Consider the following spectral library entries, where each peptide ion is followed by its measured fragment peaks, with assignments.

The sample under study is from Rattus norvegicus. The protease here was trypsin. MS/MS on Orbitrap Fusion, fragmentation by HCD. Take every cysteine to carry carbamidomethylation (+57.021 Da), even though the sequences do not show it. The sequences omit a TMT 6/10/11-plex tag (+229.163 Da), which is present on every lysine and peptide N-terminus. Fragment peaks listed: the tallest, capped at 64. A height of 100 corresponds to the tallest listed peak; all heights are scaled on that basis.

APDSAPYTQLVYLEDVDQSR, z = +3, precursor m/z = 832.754
136.0755 19 immonium Y
158.0922 4 y1-NH3+
175.1187 11 y1+
227.0660 3 int ED-H2O
230.1134 7 int TQ
230.1700 18 tag ion
233.1283 15 int PY-CO
235.1439 3
240.0977 3
245.0766 3 int ED
249.1596 6 int YL-CO
261.1232 9 int PY
262.1507 4 y2+
273.2124 4 a1+
277.1545 4 int YL
301.2073 13 b1+
327.1768 3
344.1605 25 int PYT-H2O
358.1607 3 int LED
362.1712 7 int PYT
372.1994 4 y3-H2O+
373.1833 4 y3-NH3+
376.2762 7
379.1979 3
384.7085 9
386.2790 4
390.2096 27 y3+
416.2499 8
472.2190 5
487.1241 3
489.3600 9
490.2297 8 int PYTQ
505.2367 7 y4+
507.7589 4
513.2874 18 b3+
516.2718 4
516.7656 4
529.3339 5
571.7880 4
582.3093 6 b4-H2O+
600.3195 22 b4+
604.3051 18 y5+
637.3350 3
643.3625 21 a5+
653.3461 8 b5-H2O+
658.4656 5
671.3564 100 b5+
677.8820 4
719.3318 9 y6+
742.4033 6
758.4038 21
768.4085 3 b6+
771.5496 7
848.3740 11 y7+
857.4715 5
903.4773 5 a7+
931.4724 11 b7+
961.4579 12 y8+
1014.5095 6 b8-H2O+
1032.5204 5 b8+
1101.5414 6
1124.5211 22 y9+
1160.5778 8 b9+
1223.5892 10 y10+
Match confidence: confident